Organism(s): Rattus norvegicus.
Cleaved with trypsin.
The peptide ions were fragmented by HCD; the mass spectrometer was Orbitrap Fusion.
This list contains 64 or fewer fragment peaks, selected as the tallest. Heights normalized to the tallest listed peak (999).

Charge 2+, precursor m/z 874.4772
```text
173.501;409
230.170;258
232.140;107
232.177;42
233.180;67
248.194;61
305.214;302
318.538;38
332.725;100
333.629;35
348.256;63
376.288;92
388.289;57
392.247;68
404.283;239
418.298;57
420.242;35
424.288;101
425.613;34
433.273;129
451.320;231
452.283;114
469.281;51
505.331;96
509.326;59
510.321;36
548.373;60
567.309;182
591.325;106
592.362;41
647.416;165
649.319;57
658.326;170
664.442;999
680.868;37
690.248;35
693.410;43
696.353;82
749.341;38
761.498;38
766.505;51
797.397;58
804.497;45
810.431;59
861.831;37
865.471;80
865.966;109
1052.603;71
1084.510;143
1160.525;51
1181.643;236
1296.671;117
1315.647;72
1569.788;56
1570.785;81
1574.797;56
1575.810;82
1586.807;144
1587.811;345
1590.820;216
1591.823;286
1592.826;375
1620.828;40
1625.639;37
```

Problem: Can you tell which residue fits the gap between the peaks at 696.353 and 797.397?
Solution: For a gap of 101.044, the match is threonine (T), with residue mass 101.048.

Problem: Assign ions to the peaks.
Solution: 451.320 -> y1; 664.442 -> y3; 1052.603 -> y7; 1181.643 -> y8; 591.325 -> y8(2+); 1296.671 -> y9; 452.283 -> b1; 567.309 -> b2; 696.353 -> b3; 797.397 -> b4; 1084.510 -> b7; 649.319 -> b9(2+); 647.416 -> y3-NH3; 424.288 -> a1; 865.471 -> parent-H2O(2+); 865.966 -> parent-NH3(2+); 305.214 -> tag ion

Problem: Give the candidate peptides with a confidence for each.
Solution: [+304.2071]-FDETTADGRK[+304.2071]
Certainty: high, 99%

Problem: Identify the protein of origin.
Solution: Fatty acid-binding protein 5 (Fabp5, P55053), residues 73 to 82.

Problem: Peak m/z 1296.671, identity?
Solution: m/z 1296.671 is labelled y9, which refers to the last 9 residues (DETTADGRK), charge 1+.

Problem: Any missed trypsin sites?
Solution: 1, on the C-terminal side of R9.

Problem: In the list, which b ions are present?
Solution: b1, b2, b3, b4, b7 and b9.